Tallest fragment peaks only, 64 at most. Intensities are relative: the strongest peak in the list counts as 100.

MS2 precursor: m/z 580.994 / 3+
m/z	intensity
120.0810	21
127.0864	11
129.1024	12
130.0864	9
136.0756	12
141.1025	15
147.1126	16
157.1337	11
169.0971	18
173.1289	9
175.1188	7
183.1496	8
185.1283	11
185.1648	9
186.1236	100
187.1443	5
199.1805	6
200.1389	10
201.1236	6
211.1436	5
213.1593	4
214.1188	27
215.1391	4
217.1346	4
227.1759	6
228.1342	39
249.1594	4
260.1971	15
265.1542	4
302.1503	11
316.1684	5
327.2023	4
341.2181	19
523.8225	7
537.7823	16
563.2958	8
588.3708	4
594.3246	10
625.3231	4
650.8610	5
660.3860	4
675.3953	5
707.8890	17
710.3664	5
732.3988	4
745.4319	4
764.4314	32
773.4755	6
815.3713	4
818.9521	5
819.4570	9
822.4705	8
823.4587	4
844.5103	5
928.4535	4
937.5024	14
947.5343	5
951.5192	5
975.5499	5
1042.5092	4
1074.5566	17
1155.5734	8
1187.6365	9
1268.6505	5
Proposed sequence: NVINILHDFSTNIIK
Probability correct: 0.99
Elemental formula: C79H129N21O23
Calculated monoisotopic mass: 1739.9570 Da
Intensity explained: 63%
From protein: Cytochrome P450 (PSYICH_LOCUS2249, A0A9P0CIU2)
Location: 139-153
Protein's organism: Psylliodes chrysocephalus
Precursor neutral mass: 1739.960 Da
Stretches of unproven order: N1-V2, F9-S10, T11-N12
Peak assignments: a2 186.1236, internal IN 228.1342, y13(2+) 764.4314, b2 214.1188, F immonium 120.0810, internal INI 341.2181, y9 1074.5566, y12(2+) 707.8890, y1 147.1126, y9(2+) 537.7823, y2 260.1971, y8 937.5024, y1-H2O 129.1024, y10(2+) 594.3246, internal IN-CO 200.1389, internal VI-CO 185.1648, y1-NH3 130.0864, y10 1187.6365, y7 822.4705, internal IL 227.1759, internal IL-CO 199.1805, y11(2+) 650.8610, y3(2+) 187.1443, b3 327.2023, internal VI 213.1593, y5 588.3708

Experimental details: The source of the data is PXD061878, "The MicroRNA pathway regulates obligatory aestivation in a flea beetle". Source species: Psylliodes chrysocephalus. Conditions of this sample: material: whole body, adult females (pool of 4). The proteins underwent trypsin digestion. Fragmentation was carried out by HCD, with Q Exactive as the instrument.